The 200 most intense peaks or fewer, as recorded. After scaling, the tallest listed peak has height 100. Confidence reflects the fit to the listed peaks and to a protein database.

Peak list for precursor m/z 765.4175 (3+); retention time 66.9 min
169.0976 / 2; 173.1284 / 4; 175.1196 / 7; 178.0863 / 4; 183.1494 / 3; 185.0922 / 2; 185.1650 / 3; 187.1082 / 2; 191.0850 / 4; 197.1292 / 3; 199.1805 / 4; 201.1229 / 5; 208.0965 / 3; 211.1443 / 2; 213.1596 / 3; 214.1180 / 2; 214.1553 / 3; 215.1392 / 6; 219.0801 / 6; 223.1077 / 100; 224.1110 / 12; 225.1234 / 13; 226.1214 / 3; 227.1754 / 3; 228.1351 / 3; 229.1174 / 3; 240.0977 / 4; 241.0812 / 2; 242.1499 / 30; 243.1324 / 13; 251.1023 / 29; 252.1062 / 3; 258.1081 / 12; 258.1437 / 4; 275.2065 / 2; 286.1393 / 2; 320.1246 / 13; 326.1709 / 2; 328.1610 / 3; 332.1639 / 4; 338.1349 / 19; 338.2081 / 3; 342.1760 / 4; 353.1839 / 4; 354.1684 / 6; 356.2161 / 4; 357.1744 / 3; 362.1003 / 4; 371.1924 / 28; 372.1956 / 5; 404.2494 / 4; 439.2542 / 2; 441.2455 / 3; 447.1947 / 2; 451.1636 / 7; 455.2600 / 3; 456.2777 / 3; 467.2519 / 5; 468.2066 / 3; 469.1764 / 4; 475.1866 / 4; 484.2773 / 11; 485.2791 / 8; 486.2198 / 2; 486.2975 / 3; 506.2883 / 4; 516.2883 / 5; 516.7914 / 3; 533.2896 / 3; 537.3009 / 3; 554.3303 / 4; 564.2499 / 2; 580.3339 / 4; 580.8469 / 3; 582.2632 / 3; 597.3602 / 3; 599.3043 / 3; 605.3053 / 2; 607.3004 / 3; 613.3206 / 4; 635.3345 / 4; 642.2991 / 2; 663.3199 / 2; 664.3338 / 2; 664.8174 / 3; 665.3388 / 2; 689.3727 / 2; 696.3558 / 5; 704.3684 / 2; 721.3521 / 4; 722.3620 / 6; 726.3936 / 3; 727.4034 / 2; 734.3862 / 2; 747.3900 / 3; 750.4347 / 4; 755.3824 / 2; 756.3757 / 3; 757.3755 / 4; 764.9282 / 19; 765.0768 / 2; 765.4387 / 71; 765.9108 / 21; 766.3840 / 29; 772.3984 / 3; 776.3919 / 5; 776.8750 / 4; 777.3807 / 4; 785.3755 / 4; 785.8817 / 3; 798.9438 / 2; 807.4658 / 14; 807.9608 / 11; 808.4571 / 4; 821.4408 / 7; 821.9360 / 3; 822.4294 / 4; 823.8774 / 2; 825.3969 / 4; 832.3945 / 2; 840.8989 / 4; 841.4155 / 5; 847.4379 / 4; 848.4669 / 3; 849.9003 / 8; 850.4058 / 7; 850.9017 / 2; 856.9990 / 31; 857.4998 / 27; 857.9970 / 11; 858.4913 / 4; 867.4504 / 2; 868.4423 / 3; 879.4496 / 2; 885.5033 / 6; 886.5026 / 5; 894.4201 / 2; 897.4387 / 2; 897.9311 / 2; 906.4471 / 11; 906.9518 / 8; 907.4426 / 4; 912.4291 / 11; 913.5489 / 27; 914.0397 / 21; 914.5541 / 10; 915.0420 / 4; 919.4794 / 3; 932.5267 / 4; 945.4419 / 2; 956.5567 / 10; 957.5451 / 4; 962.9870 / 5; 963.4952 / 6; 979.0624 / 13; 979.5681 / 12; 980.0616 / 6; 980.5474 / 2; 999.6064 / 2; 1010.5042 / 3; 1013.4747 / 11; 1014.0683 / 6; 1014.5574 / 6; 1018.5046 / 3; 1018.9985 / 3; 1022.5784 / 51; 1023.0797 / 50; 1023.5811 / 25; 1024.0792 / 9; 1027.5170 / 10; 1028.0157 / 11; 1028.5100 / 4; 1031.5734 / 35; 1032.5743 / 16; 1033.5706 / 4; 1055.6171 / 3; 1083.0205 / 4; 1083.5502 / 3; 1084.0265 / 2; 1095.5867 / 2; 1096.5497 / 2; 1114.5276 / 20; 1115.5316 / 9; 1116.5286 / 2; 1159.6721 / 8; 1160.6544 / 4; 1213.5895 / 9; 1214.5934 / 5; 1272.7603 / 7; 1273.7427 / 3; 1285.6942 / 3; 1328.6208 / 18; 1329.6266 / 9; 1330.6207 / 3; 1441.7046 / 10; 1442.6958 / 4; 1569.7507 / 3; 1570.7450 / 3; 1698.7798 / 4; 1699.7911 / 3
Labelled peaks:
ion	m/z
a2	223.1077
y19^2+	1022.5784
y19^2+ isotope	1023.0797
y10	1031.5734
y16^2+	856.9990
b2	251.1023
y16^2+ isotope	857.4998
y17^2+	913.5489
y19^2+ 2nd isotope	1023.5811
b3	338.1349
y10 isotope	1032.5743
y15^2+	807.4658
b3-H2O	320.1246
y18^2+	979.0624
a2 isotope	224.1110
y18^2+ isotope	979.5681
y16^2+ 2nd isotope	857.9970
y15^2+ isotope	807.9608
y19^2+ 3rd isotope	1024.0792
y11	1159.6721
b4-H2O	451.1636
y12	1272.7603
y8	821.4408
internal SM	219.0801
y10-NH3	1014.5574
y19-NH3^2+	1014.0683
y18^2+ 2nd isotope	980.0616
internal IS	201.1229
y10^2+	516.2883
b4	469.1764
y11^2+	580.3339
internal SMI	332.1639
y16^2+ 3rd isotope	858.4913
internal LL-CO	199.1805
internal NNL	342.1760
y15^2+ 2nd isotope	808.4571
y5	506.2883
y10 2nd isotope	1033.5706
internal IS-CO	173.1284
y6	635.3345
y14^2+	750.4347
internal SM-CO	191.0850
internal IV	213.1596
y10^2+ isotope	516.7914
internal IV-CO	185.1650
b2 isotope	252.1062
internal IVNN	441.2455
internal VNN	328.1610
internal LL	227.1754
internal PI-CO	183.1494
b5	582.2632
internal NNLL	455.2600
internal VE	229.1174
internal NL	228.1351
internal SV-H2O	169.0976
internal VEG	286.1393
internal VN	214.1180
internal PI	211.1443
y15-NH3^2+	798.9438
b5-H2O	564.2499
b6-H2O	663.3199
internal SV	187.1082
y2	275.2065
y20-NH3^2+	1095.5867
Best hit: SYSMIVNNLLKPISVEGSSKK, probability 0.99
Modified residues: none; Formula: C101H172N26O32S; Calculated mass: 2293.2352 Da; Precursor error: -2.0 ppm; Source protein: Calcyclin-binding protein (CACYBP, Q9HB71); Species: Homo sapiens; Precursor neutral mass: 2293.231 Da; Stretches of unproven order: S1-Y2, N8-L9, P12-I13, S14-V15, G17-S19

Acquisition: Organism(s): Homo sapiens. Recorded for this sample: strain: HEK293; material: cell lysate; extract: GFP-Trap affinity pull-down. enzyme=trypsin. Measured on Q Exactive HF-X (HCD).